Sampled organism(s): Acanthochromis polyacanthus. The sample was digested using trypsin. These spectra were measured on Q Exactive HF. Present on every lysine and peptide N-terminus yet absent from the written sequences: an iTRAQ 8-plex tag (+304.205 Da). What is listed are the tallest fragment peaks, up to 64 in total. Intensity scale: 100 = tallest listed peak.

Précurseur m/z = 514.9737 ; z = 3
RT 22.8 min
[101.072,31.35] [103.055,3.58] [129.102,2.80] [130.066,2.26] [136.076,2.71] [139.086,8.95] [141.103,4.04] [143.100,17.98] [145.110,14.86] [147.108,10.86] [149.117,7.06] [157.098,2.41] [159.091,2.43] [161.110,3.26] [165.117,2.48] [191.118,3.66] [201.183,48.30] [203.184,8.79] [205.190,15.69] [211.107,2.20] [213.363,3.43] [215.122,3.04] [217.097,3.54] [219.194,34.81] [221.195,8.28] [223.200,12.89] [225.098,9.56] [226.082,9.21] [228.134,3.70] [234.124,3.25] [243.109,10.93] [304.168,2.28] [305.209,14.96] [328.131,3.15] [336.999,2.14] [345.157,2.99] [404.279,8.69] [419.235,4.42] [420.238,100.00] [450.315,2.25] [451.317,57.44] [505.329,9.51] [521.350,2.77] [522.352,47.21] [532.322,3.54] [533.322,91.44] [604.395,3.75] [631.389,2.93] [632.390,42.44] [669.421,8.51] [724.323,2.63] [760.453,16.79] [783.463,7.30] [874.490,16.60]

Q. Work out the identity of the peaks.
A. 451.317 y1, 522.352 y2, 669.421 y3, 783.463 y4, 420.238 b1, 533.322 b2, 632.390 b3, 760.453 b4, 874.490 b5, 505.329 a2, 604.395 a3, 228.134 int(VQ), 243.109 int(QN), 101.072 immonium Q, 305.209 intact tag

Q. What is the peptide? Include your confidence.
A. DIVQNFAK (99%)

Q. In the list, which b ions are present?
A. b1, b2, b3, b4 and b5.